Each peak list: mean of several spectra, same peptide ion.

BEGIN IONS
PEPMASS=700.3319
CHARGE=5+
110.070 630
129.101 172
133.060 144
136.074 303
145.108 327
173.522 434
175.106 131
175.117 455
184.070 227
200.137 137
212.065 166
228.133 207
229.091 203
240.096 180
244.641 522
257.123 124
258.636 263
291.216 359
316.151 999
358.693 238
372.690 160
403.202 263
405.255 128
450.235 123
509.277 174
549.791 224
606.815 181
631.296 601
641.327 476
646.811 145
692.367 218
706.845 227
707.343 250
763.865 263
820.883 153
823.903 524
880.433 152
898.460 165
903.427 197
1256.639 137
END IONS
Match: (itraq4)-FSHDISNEK(itraq4)GENINNMS(ph)NSLC(cam)QYK(itraq4)R 0.80; alternatively (itraq4)-FSHDISNEK(itraq4)GENINNMSNS(ph)LC(cam)QYK(itraq4)R 0.15
The doubt is over which residue is modified.
Marked peaks, assuming the first: 110.07 [Imm-H] | 136.07 [Imm-Y] | 145.11 [cleaved tag] | 175.12 [y1+] | 200.14 [int. NI-CO] | 228.13 [int. NI] | 229.09 [int. NN] | 258.64 [b3++] | 316.15 [b4++] | 372.69 [b5++] | 549.79 [y7++] | 606.82 [y8++] | 631.30 [b4+] | 641.33 [y9-H3PO4++] | 706.85 [y10-H3PO4++] | 707.34 [y10-H3PO4++ isotope] | 763.87 [y11-H3PO4++] | 820.88 [y12-H3PO4++] | 823.90 [b12++] | 880.43 [b13++] | 898.46 [y5+]

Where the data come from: The sample was prepared from Plasmodium falciparum. For these spectra the fragmentation method was HCD.